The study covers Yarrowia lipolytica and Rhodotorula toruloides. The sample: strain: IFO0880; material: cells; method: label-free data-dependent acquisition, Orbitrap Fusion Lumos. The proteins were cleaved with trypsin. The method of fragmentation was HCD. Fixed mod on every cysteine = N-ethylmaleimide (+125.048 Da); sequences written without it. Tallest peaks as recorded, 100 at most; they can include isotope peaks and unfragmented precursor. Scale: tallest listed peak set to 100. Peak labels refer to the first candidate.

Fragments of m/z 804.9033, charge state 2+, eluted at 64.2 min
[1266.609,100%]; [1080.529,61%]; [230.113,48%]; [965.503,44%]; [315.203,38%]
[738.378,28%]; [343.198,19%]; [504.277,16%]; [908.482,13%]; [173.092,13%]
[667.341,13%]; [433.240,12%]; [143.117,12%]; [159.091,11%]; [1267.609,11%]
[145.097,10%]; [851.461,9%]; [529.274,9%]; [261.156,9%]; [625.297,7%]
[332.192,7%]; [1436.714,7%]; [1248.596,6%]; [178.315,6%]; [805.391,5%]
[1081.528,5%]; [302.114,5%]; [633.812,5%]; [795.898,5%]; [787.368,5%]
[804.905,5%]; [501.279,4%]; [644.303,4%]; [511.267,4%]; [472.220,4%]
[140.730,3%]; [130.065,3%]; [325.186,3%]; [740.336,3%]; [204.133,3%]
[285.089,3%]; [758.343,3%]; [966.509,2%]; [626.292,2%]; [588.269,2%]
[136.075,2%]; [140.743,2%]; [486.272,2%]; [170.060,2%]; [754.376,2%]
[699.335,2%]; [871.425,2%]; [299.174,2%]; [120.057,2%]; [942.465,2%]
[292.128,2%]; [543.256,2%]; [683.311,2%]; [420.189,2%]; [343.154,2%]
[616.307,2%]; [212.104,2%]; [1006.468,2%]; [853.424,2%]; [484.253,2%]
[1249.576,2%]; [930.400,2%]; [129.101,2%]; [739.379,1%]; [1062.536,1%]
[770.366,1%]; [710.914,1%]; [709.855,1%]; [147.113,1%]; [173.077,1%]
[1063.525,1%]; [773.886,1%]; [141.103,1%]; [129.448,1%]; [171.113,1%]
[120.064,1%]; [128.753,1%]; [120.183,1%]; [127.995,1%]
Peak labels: 147.11 is y1, 204.13 is y2, 261.16 is y3, 332.19 is y4, 433.24 is y5, 504.28 is y6, 667.34 is y7, 738.38 is y8, 851.46 is y9, 908.48 is y10, 965.50 is y11, 1080.53 is y12, 1266.61 is y13, 633.81 is y13++, 1436.71 is y15, 754.38 is y16++, 173.09 is b2, 230.11 is b3, 343.20 is b4, 529.27 is b5, 644.30 is b6, 758.34 is b8, 871.43 is b9, 942.47 is b10, 129.10 is y1-H2O, 486.27 is y6-H2O, 1248.60 is y13-H2O, 1249.58 is y13-NH3, 625.30 is y13-NH3++, 709.86 is y15-H2O++, 212.10 is b3-H2O, 325.19 is b4-H2O, 511.27 is b5-H2O, 626.29 is b6-H2O, 683.31 is b7-H2O, 740.34 is b8-H2O, 853.42 is b9-H2O, 145.10 is a2, 315.20 is a4, 501.28 is a5, 616.31 is a6, 795.90 is prec-H2O++, 804.91 is prec++, 143.12 is internal GI-CO, 171.11 is internal GI, 299.17 is internal GGIA, 302.11 is internal WD, 472.22 is internal GIWD, 136.08 is Y immonium, 159.09 is W immonium, 739.38 is y8 isotope, 966.51 is y11 isotope, 1081.53 is y12 isotope, 1267.61 is y13 isotope
Likeliest peptide: TAGIWDGGIAYATAGGK (99%)
Elemental formula: C72H109N19O23; Precursor mass error: -1.4 ppm; Matched intensity: 91%; Cleavages seen: 16 of 16; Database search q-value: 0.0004; Measured neutral mass: 1607.792 Da; Residues whose order the peaks leave open: none